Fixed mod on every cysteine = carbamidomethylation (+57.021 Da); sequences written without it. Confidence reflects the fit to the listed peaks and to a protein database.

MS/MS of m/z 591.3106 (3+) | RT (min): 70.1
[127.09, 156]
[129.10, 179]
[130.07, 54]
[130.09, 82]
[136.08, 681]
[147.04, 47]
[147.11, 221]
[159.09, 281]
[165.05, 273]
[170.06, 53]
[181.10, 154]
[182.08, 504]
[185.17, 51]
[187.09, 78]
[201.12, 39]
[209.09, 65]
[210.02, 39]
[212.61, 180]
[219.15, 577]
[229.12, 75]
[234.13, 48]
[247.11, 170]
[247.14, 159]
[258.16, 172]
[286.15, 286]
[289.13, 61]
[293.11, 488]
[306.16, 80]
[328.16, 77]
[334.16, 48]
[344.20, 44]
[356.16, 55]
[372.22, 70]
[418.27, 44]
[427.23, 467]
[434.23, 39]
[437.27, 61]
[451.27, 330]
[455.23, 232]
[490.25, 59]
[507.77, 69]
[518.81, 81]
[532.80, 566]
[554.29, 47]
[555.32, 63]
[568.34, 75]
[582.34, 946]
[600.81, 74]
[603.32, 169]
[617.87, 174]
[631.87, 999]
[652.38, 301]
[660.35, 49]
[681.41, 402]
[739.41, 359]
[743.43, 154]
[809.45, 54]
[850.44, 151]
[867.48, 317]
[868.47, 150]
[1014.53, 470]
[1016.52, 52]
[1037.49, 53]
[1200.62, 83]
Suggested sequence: EPFVVWFQSPHTAVK - 99%
Modifications: none
Monoisotopic mass: 1770.9093 Da
Share of listed intensity explained: 25%
Observed mass: 1770.910 Da
Order taken from the database: E1-V5, T12-V14
Annotated peaks: 129.10 (y1-H2O), 130.09 (y1-NH3), 147.11 (y1), 159.09 (Imm-W), 201.12 (y4-NH3 2+), 209.09 (b2-H2O), 344.20 (internal PFV), 356.16 (b3-H2O), 418.27 (y4), 434.23 (y8 2+), 455.23 (b4-H2O), 507.77 (y9 2+), 554.29 (b5-H2O), 555.32 (y5), 600.81 (y10 2+), 652.38 (y6), 739.41 (y7), 850.44 (y8-NH3), 867.48 (y8), 1014.53 (y9), 1200.62 (y10)

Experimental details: The sample under study is from Homo sapiens. Experimental condition: material: lung tissue; clinical group: lung adenocarcinoma tumor; method: nanoLC-MS/MS, Q Exactive Plus, data-dependent, label-free. Protease: trypsin. MS/MS fragmentation: HCD.